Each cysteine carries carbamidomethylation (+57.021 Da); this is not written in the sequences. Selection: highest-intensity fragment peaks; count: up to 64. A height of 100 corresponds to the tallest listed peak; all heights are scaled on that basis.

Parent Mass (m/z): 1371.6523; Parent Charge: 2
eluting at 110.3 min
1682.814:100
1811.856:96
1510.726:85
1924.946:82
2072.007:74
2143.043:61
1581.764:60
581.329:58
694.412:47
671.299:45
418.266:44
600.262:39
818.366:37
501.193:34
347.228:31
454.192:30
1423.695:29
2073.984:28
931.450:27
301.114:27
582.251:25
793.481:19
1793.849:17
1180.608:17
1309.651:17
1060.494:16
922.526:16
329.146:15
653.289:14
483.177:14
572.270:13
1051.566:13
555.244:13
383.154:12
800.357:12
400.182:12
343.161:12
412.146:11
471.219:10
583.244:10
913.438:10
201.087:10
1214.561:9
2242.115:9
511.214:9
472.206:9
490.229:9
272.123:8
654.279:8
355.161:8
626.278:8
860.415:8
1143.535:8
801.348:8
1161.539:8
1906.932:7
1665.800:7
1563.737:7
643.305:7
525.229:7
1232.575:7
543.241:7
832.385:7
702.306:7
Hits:
* AEQGDVAFLETASNEEEEVLYASIK (confidence 99%)
Modified residues: none; Intensity explained: 85%; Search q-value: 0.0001; Protein: Adenosylhomocysteinase (ahcY, A0ABX6EJY7); Neutral mass: 2741.290 Da; Residues whose order the peaks leave open: A1-E2, G4-D5, S23-K25
Identified fragments: 201.09 is b2 | 272.12 is int(GDV) | 301.11 is int(QGD) | 329.15 is b3 | 343.16 is int(GDVA) | 347.23 is y3 | 400.18 is int(QGDV) | 418.27 is y4 | 501.19 is b5 | 572.27 is a6 | 581.33 is y5 | 582.25 is b6-H2O | 600.26 is b6 | 643.31 is a7 | 653.29 is b7-H2O | 654.28 is b7-NH3 | 671.30 is b7 | 694.41 is y6 | 793.48 is y7 | 800.36 is b8-H2O | 801.35 is b8-NH3 | 818.37 is b8 | 913.44 is b9-H2O | 922.53 is y8 | 931.45 is b9 | 1051.57 is y9 | 1060.49 is b10 | 1143.54 is b11-H2O | 1161.54 is b11 | 1180.61 is y10 | 1214.56 is b12-H2O | 1232.58 is b12 | 1309.65 is y11 | 1423.70 is y12 | 1510.73 is y13 | 1581.76 is y14 | 1682.81 is y15 | 1793.85 is y16-H2O | 1811.86 is y16 | 1906.93 is y17-H2O | 1924.95 is y17 | 2072.01 is y18 | 2143.04 is y19 | 2242.12 is y20

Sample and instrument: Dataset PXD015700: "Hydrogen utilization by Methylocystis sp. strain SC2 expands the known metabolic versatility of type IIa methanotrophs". Sample from Methylocystis hydrogenophila. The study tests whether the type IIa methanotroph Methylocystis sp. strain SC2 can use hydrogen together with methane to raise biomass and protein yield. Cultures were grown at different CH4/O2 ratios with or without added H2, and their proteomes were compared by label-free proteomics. Sample details: strain: SC2; material: cells. The protease here was trypsin. Tandem mass spectra were obtained on Q Exactive.